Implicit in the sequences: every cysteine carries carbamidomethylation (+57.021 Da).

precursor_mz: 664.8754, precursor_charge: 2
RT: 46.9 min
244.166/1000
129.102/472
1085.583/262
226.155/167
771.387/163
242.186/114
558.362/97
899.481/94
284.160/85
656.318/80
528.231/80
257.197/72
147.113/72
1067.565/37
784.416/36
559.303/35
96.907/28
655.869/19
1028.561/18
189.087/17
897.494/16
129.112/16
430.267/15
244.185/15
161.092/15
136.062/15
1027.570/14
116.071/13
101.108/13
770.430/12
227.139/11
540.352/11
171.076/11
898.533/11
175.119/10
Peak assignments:
* 147.113 = y_1+ +K
* 244.166 = y_2+ +P
* 559.303 = y_5+ +LSD
* 771.387 = y_7+ +PD
* 899.481 = y_8+ +K
* 1027.570 = y_9+ +K
* 189.087 = b_2+ +ST
* 430.267 = b_4+ +LK
* 558.362 = b_5+ +K
* 770.430 = b_7+ +PD
* 1085.583 = b_10+ +LSD
* 129.102 = y_1-H2O+
* 226.155 = y_2-H2O+
* 227.139 = y_2-NH3+
* 656.318 = y_6-H2O+
* 171.076 = b_2-H2O+
* 284.160 = b_3-H2O+
* 540.352 = b_5-H2O+
* 1067.565 = b_10-H2O+
* 161.092 = a_2+
* 655.869 = precursor-H2O++
* 242.186 = internal LK
* 257.197 = internal KK
* 528.231 = internal PDLSD
* 101.108 = imm K
Call: STLKKPDLSDPK (99%)
Mods: none
Chemical formula: C58H101N15O20
Calculated mass: 1327.7347 Da
Precursor error: +1.1 ppm
Share of listed intensity explained: 94%
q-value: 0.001
Precursor neutral mass: 1327.736 Da
Order taken from the database: S1-T2, P6-D7, L8-D10

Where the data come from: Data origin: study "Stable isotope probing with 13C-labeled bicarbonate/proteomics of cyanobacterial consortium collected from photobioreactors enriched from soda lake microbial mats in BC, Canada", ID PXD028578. Stable isotope probing with 13C-bicarbonate combined with metaproteomics was used to follow carbon transfer from the cyanobacterium Candidatus Phormidium alkaliphilum to heterotrophic members of an alkaliphilic soda-lake consortium. Cultures from a stirred photobioreactor received 2% 13C bicarbonate under a 16:8 h light:dark cycle. Samples were taken initially and at the end of each day and night over two days. Recorded for this sample: organism: cyanobacterial consortium (Candidatus Phormidium alkaliphilum with heterotrophic bacteria); material: cell pellet; treatment: 13C-bicarbonate (2% 13C); setting: stirred photobioreactor, 16:8 h light:dark. Proteins were proteolysed with trypsin. Precursors were fragmented using HCD; instrument: Q Exactive.